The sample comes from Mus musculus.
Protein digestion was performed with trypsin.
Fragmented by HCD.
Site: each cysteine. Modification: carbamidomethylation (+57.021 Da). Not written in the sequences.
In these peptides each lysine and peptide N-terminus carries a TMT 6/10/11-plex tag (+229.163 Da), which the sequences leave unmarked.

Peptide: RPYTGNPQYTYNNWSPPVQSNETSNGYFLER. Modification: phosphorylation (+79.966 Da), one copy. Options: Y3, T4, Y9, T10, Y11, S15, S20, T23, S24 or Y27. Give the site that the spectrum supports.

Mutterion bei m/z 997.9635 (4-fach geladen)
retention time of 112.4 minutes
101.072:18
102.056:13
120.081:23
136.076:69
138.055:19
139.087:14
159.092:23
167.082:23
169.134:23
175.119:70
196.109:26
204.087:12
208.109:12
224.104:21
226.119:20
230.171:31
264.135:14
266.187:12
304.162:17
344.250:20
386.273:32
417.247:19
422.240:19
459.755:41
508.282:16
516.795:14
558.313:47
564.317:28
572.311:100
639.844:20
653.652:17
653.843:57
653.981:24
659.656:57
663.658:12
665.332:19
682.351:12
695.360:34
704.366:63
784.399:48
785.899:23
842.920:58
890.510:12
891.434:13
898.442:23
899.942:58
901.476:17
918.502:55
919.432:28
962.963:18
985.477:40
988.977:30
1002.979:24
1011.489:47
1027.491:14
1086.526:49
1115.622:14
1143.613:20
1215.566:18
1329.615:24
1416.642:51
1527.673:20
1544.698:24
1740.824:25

b11^2 at 785.899, b12^2 at 842.920 and b13^2 at 899.942 will fit S15 but will not fit Y11. Fits S15, not T10: b10^2 at 704.366, b12^2 at 842.920 and b13^2 at 899.942. The assignment to S15 agrees with y12 at 1416.642, y13 at 1544.698 and y15 at 1740.824, while the assignment to S20 does not. Localized to S15: RPYTGNPQYTYNNWS[+79.9663]PPVQSNETSNGYFLER.

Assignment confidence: almost certain, 99%
Labelled peaks:
101.072  imm Q
102.056  imm E
120.081  imm F
136.076  imm Y
159.092  imm W
175.119  y1
226.119  internal PQ
230.171  intact tag
304.162  y2
386.273  b1
417.247  y3
422.240  internal PPVQ
459.755  b6^2
508.282  b7^2
564.317  y4
572.311  b8^2
653.843  b9^2
695.360  b10-H2O^2
704.366  b10^2
784.399  y6
785.899  b11^2
842.920  b12^2
890.510  a6
891.434  b13-NH3^2
898.442  y7
899.942  b13^2
901.476  b6-NH3
918.502  b6
985.477  y8
1027.491  b15-H3PO4^2
1086.526  y9
1115.622  a8
1143.613  b8
1215.566  y10
1329.615  y11
1416.642  y12
1527.673  y13-NH3
1544.698  y13
1740.824  y15